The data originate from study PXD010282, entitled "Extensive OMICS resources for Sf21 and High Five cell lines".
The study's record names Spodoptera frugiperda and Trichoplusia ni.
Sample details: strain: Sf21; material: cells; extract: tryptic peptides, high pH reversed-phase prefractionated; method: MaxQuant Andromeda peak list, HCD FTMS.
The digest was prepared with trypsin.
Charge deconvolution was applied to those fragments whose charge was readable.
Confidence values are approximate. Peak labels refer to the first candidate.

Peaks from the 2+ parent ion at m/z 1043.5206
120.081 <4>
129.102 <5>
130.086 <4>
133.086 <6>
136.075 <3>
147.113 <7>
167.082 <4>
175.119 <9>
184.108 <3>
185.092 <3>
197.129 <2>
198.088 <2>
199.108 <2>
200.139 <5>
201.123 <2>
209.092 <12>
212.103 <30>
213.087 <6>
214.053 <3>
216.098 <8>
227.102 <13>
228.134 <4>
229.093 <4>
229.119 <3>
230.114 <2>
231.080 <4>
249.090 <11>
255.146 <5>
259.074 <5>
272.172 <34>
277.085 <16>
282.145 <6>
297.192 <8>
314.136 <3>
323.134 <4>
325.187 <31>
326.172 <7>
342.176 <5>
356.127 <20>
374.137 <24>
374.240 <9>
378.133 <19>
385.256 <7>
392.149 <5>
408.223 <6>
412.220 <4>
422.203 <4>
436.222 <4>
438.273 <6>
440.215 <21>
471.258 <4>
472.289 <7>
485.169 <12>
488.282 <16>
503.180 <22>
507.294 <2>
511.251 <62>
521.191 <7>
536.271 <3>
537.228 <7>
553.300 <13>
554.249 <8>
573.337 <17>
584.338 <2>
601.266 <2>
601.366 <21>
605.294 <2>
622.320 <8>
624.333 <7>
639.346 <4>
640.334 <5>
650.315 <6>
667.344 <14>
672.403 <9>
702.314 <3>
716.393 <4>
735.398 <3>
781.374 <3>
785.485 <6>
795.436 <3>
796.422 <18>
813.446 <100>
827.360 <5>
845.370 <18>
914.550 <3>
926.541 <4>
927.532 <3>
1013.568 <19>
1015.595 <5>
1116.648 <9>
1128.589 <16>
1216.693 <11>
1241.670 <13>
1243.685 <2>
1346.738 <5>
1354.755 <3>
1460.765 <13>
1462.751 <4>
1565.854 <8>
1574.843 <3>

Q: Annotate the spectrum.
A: {"129.10": "y1-18", "130.09": "y1-17", "147.11": "y1", "227.10": "b2-18", "325.19": "int(PNI)", "326.17": "int(IPD)", "342.18": "int(LNN)", "374.14": "b3-18", "374.24": "y3", "378.13": "int(TM(ox)E)", "392.15": "b3", "438.27": "int(PNIL)", "440.22": "int(PDLN)", "471.26": "y4-17", "488.28": "y4", "503.18": "b4-18", "521.19": "b4", "553.30": "int(PNILD)", "554.25": "b5-64", "584.34": "y5-17", "601.37": "y5", "640.33": "int(PNILDS)", "667.34": "int(PDLNNL)", "716.39": "y6", "781.37": "b7-64", "795.44": "y7-18", "796.42": "y7-17", "813.45": "y7", "827.36": "b7-18", "845.37": "b7", "1013.57": "y9", "1128.59": "y10", "1241.67": "y11", "1354.76": "y12", "1565.85": "y14"}

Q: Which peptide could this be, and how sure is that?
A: {"(ac)-TTM(ox)EPNILDSIPDLNNLK": "secure"}

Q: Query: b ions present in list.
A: b3, b4 and b7.

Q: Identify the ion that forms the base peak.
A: That's y7 at m/z 813.446, in other words the last 7 residues (PDLNNLK), charge 1+.